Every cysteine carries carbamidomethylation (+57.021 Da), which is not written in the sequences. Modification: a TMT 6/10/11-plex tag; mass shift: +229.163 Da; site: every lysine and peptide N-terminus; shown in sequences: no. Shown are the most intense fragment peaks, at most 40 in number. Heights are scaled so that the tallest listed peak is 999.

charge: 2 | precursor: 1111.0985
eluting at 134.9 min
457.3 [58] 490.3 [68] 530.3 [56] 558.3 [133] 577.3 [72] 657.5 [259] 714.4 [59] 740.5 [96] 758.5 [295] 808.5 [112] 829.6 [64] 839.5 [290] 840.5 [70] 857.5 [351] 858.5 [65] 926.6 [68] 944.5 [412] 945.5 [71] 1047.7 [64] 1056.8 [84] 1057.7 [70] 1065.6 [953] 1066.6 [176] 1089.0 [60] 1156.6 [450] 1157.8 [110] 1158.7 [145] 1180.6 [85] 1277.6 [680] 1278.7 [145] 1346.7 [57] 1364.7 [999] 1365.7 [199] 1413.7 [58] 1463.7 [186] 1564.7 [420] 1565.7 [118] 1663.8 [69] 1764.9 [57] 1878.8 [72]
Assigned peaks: 490.3 (y3), 577.3 (y4), 808.5 (y6), 1065.6 (y9), 1180.6 (y10), 1277.6 (y11), 1364.7 (y12), 1463.7 (y13), 1564.7 (y14), 1663.8 (y15), 1764.9 (y16), 1878.8 (y17), 457.3 (b2), 558.3 (b3), 657.5 (b4), 758.5 (b5), 857.5 (b6), 944.5 (b7), 1156.6 (b9), 1413.7 (b12), 1047.7 (y9-18), 1346.7 (y12-18), 740.5 (b5-18), 839.5 (b6-18), 926.6 (b7-18), 530.3 (a3), 829.6 (a6), 858.5 (b6 M+1), 945.5 (b7 M+1), 1066.6 (y9 M+1), 1157.8 (b9 M+1), 1278.7 (y11 M+1), 1365.7 (y12 M+1), 1565.7 (y14 M+1)
Match: LNTVTVSPDGSLCASGGK (confidence 0.99)
PTMs: only the fixed ones
Calculated mass: 2220.1826 Da
Mass error: -0.1 ppm
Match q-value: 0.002
Protein match: Small ribosomal subunit protein RACK1 (Rack1, P68040)
Location: 195-212
Observed mass: 2220.182 Da
Termini: one end was not made by the enzyme
Order taken from the database: G10-L12, C13-A14, G16-K18

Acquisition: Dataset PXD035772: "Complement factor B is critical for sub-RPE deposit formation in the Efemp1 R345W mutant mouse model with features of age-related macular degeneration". The biological source of the sample is Mus musculus. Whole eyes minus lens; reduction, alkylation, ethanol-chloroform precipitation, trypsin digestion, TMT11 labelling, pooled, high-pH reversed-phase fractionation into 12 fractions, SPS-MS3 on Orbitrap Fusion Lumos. Protease for the digest: trypsin. Fragmentation by CID; spectra measured on Orbitrap Fusion Lumos. Low-resolution MS/MS; allow 0.5 m/z on fragment masses.